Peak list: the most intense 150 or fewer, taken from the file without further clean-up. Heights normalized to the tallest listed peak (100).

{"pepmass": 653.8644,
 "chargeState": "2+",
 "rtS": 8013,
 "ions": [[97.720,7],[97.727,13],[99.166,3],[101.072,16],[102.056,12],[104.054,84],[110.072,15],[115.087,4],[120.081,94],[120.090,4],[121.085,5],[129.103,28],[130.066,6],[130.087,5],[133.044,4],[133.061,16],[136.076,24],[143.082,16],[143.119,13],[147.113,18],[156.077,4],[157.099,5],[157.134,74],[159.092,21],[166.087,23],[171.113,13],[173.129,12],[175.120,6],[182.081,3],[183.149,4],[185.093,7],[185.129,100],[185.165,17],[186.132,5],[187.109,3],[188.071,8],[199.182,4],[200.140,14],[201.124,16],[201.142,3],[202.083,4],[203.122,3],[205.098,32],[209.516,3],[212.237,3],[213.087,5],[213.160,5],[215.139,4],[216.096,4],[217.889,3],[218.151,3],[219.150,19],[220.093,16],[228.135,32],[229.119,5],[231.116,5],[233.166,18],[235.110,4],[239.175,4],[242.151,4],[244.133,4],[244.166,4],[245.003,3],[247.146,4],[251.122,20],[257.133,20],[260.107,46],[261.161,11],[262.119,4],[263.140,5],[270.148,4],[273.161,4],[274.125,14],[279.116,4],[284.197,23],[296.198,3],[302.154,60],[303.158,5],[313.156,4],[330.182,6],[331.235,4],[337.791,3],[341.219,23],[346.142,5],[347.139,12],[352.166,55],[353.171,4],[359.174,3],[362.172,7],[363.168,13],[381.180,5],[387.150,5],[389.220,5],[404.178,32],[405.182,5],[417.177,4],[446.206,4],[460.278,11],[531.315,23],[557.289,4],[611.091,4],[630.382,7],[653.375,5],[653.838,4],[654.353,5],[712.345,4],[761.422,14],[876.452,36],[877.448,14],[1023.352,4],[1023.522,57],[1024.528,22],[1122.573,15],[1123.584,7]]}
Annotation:
102.06 → imm. E
104.05 → imm. M
120.08 → imm. F
121.09 → imm. F iso1
129.10 → y1-H2O
130.09 → y1-NH3
147.11 → y1
157.13 → a2
185.13 → b2
186.13 → b2 iso1
200.14 → y2-H2O
201.12 → y2-NH3
201.14 → y2-H2O iso1
218.15 → y2
284.20 → b3
302.15 → int. MVA
303.16 → int. MVA iso1
331.24 → y3
346.14 → int. DMV
362.17 → int. VFD
460.28 → y4
531.32 → y5
630.38 → y6
761.42 → y7
876.45 → y8
877.45 → y8 iso1
1023.52 → y9
1024.53 → y9 iso1
Rank 1: ALVFDMVAELAK (0.99)
Modified residues: none | Elemental formula: C60H99N13O17S | Bond coverage: 10 of 11 | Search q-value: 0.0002 | Protein match: Uncharacterized protein (NEMVEDRAFT_v1g238452, A7RI49) | Species: Nematostella vectensis | Stretches of unproven order: A1-L2

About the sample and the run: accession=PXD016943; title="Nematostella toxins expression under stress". The sample was obtained from Nematostella vectensis. Experimental condition: material: whole polyps (3 females pooled); strain: North Carolina population; treatment: control (20 °C, normal conditions). Digest: trypsin. Mass spectrometer Q Exactive, fragmentation HCD.